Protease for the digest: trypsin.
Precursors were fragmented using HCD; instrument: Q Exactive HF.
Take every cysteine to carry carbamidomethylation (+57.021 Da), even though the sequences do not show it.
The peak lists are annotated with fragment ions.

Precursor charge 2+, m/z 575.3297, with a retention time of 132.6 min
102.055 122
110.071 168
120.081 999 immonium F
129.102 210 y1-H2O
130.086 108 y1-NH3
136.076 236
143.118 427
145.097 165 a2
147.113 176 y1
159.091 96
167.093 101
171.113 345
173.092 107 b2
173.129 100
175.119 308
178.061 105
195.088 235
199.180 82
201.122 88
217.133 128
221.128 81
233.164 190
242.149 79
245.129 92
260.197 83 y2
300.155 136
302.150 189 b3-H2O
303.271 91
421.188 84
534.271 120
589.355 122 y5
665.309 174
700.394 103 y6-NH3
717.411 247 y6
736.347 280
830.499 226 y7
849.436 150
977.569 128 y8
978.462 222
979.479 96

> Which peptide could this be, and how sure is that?
* ATFLQTDLLK | confident
Probable second peptide in the scan: AVELAMIMDR (2+, m/z 574.79): b2 at 171.11, y1 at 175.12, b3 at 300.16, y3 at 421.19, y4 at 534.27, y5 at 665.31, y6 at 736.35, y7 at 849.44